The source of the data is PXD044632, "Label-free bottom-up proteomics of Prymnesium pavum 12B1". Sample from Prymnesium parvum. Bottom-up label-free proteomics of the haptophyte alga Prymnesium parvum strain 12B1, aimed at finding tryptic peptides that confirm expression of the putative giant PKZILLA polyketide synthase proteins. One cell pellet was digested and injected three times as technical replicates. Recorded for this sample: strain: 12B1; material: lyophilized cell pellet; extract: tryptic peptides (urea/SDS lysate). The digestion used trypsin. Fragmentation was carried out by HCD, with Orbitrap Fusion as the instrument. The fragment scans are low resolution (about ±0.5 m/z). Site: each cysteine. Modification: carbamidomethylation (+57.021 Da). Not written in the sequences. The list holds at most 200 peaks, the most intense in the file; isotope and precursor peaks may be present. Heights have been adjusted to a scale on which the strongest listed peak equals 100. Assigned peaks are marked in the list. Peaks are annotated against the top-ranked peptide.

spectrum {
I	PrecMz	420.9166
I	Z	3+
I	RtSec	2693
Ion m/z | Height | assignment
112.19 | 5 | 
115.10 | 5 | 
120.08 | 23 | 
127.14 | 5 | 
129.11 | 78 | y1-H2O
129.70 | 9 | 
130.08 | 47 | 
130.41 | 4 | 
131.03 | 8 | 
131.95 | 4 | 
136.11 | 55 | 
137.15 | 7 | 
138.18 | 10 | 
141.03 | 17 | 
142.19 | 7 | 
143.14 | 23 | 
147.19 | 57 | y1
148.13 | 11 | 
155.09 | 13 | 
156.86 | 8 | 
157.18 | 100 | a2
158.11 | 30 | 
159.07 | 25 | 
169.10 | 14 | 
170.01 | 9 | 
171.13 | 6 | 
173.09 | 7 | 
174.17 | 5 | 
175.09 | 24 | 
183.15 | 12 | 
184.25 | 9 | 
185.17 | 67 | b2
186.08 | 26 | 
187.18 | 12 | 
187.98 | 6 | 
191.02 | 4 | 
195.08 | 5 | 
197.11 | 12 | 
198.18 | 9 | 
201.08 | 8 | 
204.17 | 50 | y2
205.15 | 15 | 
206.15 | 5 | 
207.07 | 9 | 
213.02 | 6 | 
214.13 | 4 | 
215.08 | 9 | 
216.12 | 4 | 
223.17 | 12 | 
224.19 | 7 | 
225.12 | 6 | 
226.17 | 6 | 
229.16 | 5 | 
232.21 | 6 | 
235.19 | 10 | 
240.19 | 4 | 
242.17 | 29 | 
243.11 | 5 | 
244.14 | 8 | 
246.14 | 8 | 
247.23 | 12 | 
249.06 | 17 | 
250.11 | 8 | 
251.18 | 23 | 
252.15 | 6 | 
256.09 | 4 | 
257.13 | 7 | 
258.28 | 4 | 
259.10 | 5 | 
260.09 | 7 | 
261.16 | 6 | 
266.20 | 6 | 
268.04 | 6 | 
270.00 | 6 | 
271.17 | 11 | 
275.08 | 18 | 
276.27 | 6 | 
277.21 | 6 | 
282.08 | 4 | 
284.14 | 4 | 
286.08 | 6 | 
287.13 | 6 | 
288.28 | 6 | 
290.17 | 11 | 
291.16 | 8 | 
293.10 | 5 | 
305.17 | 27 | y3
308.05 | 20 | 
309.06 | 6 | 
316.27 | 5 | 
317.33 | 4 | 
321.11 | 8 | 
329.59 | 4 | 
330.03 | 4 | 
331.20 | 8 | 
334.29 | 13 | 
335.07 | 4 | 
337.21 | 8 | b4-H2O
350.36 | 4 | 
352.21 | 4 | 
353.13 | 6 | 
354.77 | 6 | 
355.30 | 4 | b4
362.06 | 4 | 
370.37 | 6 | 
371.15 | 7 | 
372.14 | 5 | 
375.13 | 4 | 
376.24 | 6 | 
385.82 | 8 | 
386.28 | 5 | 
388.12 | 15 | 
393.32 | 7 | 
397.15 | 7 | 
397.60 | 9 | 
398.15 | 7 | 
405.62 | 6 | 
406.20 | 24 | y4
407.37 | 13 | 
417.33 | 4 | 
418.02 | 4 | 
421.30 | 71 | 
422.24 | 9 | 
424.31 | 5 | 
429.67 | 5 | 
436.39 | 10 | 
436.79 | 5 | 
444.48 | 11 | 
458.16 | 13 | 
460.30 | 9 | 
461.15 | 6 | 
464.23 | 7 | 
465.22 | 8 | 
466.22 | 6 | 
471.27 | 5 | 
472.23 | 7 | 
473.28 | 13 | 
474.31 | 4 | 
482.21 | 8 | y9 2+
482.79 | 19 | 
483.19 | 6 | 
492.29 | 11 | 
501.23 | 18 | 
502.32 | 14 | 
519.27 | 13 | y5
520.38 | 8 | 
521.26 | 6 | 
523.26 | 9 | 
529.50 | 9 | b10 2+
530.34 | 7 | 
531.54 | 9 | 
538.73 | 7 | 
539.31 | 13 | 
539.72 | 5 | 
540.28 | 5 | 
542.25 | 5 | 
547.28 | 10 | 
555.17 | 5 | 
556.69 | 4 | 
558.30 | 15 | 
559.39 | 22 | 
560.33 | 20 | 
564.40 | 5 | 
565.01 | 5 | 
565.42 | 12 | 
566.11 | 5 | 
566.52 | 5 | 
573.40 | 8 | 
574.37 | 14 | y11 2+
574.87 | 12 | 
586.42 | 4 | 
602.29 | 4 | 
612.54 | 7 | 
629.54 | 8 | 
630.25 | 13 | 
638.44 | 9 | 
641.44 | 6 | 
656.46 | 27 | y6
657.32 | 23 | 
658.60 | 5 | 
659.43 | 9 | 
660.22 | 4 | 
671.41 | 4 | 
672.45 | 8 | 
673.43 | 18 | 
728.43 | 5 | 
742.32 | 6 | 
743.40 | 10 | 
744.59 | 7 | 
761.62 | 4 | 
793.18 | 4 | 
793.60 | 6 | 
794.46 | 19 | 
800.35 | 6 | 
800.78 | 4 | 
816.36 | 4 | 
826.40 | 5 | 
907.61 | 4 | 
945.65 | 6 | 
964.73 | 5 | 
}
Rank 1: IALGLHHLTTGK (prob. 99%)
Calculated mass: 1259.7350 Da; Protein: Small COPII coat GTPase SAR1 (AB1Y20_008458, A0AB34IT72); Stretches of unproven order: L5-H6